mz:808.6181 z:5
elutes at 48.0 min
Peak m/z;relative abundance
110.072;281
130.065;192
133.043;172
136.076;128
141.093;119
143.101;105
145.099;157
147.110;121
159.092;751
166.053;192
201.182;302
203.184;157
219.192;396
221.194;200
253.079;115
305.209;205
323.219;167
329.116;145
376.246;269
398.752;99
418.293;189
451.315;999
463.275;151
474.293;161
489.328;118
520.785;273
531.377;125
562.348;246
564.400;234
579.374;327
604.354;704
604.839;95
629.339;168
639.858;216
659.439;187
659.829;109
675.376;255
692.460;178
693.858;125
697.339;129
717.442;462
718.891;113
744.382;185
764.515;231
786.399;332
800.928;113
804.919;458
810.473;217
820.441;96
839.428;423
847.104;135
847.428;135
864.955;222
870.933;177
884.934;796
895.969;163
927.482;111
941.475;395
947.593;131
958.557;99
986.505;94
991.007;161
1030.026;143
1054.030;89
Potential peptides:
1. [+304.2054]-AIDIPAQGHAASGDC[+57.0215]IVSGWGALTEGGSSPSALQK[+304.2054] with a sodium ion in place of a proton (+21.982 Da) (unlocalised) | good
Annotation:
Imm-H	110.07
Imm-C(cam)	133.04
Imm-W	159.09
int TE[+21.9819]	253.08
b1	376.25
y1	451.32
y6^2+	474.29
b2	489.33
y2-NH3	562.35
y2	579.37
b3	604.35
b10^2+	639.86
b11^2+	675.38
y3	692.46
y11^2+	693.86
b4	717.44
b12^2+	718.89
y12^2+	744.38
y13^2+	800.93
b14^2+	804.92
y15^2+	864.96
b15^2+	884.93
b16^2+	941.48
y6	947.59
y17^2+	986.51
b17^2+	991.01
y18^2+	1030.03
b19-H2O^2+	1054.03

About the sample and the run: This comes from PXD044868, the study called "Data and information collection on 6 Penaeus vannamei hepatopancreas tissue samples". The material is from Penaeus vannamei. Recorded for this sample: material: hepatopancreas; treatment: white spot syndrome virus infection; time: 12 h post infection. Digest: trypsin. The peptides were measured on Q Exactive HF.